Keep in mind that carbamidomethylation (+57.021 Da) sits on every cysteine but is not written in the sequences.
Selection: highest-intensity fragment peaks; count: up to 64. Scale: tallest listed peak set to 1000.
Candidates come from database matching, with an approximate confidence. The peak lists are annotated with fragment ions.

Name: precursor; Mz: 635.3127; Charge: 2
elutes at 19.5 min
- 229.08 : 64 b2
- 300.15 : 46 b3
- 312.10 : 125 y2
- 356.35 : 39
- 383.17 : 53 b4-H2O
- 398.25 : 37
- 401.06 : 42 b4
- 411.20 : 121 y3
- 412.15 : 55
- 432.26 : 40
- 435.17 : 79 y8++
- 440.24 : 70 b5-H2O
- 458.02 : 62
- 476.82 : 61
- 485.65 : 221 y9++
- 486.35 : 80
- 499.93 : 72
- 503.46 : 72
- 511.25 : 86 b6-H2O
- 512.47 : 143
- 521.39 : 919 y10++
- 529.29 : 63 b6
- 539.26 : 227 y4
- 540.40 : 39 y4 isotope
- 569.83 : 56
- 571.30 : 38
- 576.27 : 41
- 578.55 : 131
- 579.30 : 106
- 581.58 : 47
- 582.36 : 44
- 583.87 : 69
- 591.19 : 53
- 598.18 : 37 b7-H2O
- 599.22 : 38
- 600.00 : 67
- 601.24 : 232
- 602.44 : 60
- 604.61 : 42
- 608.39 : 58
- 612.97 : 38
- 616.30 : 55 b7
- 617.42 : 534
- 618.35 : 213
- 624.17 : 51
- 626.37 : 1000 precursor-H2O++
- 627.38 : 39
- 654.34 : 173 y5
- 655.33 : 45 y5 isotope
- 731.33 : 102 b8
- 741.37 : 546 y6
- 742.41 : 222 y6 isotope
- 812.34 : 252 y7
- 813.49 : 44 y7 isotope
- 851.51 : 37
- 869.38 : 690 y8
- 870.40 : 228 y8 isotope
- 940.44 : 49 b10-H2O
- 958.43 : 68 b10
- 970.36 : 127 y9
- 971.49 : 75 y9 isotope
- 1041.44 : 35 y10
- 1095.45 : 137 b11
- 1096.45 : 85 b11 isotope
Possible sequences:
  LDATGASDQVHR (confident)
Molecular formula: C51H84N18O20
Calculated monoisotopic mass: 1268.6109 Da
Precursor error: -0.1 ppm
Intensity explained: 70%
Species: Mycobacterium tuberculosis
Neutral mass: 1268.611 Da
Termini: one end was not made by the enzyme

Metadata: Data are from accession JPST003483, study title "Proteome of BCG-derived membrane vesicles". The sample was obtained from Mycobacterium tuberculosis variant bovis BCG. Conditions of this sample: strain: BCG; material: membrane vesicles; extract: SDS-PAGE in-gel tryptic digest. Proteins were subjected to digestion with trypsin. Which instrument? LTQ Orbitrap Velos Pro. Fragment m/z values are accurate only to about 0.5.